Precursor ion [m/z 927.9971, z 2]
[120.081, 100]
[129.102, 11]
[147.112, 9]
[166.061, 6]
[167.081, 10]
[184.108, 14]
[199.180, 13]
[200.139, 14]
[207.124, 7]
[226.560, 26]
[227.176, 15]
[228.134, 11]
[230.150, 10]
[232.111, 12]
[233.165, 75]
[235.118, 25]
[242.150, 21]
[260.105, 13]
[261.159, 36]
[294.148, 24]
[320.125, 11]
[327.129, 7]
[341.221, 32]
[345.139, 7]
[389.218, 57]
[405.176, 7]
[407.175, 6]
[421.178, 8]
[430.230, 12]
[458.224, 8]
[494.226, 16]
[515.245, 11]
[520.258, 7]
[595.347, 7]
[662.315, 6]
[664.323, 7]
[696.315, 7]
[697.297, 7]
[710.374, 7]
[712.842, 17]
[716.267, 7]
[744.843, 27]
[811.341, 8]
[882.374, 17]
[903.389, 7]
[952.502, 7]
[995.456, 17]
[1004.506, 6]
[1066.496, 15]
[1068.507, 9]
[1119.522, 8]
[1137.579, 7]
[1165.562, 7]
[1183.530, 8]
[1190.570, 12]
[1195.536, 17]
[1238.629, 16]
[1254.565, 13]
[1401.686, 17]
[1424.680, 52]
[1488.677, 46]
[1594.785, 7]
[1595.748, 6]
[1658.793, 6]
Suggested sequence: ILNIYTNAEIDSLFTK
P(correct): 99%
Formula: C85H135N19O27
Monoisotopic mass: 1853.9775 Da
Source protein: AICAR transformylase/IMP cyclohydrolase PurH (Ferpe_1480, H9UDF6)
Residues the ladder does not order: N7-A8, E9-I10, S12-T15
Peaks accounted for:
  120.081 immonium F
  129.102 y1-H2O
  147.112 y1
  199.180 a2
  227.176 b2
  230.150 y2-H2O
  341.221 b3
  595.347 y5
  710.374 y6
  952.502 y8
  1137.579 y10
  1238.629 y11
  1401.686 y12
Probable second peptide in the scan: FLQMFGDTALGIPHADFENALAEM[Oxidation]K, charge 3, m/z 928.11; its peaks: b2 261.159, y2 294.148, b3 389.218, y4 494.226, b4 520.258, y9 1068.507, y10 1183.530, y11 1254.565, y13 1488.677, y15 1658.793

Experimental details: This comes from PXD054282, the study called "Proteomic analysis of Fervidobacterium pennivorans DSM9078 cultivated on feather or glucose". The sample is from Fervidobacterium pennivorans DSM 9078. The proteins had been digested by trypsin. The experiment used Orbitrap Exploris 480 as its mass spectrometer.